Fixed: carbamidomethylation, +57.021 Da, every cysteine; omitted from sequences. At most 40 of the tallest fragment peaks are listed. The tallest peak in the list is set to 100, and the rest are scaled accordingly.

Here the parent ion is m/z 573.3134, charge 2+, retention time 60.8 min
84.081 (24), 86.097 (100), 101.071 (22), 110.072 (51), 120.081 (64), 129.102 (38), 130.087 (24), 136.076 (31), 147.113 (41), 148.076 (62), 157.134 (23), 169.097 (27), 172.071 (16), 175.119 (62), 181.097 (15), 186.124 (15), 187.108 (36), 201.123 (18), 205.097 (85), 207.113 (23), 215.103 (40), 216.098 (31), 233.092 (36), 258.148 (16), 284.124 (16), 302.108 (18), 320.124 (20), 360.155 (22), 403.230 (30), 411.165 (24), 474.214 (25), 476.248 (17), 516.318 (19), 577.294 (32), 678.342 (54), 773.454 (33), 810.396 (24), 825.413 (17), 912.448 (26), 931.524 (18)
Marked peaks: 147.113: y1; 403.230: y4; 516.318: y5; 773.454: y8; 931.524: y10; 215.103: b2; 129.102: y1-H2O; 130.087: y1-NH3; 258.148: y2-NH3; 284.124: b3-H2O; 187.108: a2; 216.098: internal SAG; 84.081: imm K-NH3; 86.097: imm L/I; 101.071: imm Q
Sequence: VDSAGSLLGAQK 90%
Mods: none; Elemental formula: C48H84N14O18; Calculated monoisotopic mass: 1144.6088 Da; Error: +3.0 ppm; Matched intensity: 38%; Residues whose order the peaks leave open: V1-D2, S3-A4, G5-L7, G9-Q11

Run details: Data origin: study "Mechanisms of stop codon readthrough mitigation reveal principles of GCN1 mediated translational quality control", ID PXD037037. Species in the dataset: Caenorhabditis elegans and Homo sapiens. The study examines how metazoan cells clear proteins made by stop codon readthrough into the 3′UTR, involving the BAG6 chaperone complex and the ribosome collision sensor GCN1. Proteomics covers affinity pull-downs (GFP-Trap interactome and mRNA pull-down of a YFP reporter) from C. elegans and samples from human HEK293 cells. The sample was digested using trypsin. The instrument in this experiment was Q Exactive HF; ions were fragmented by HCD.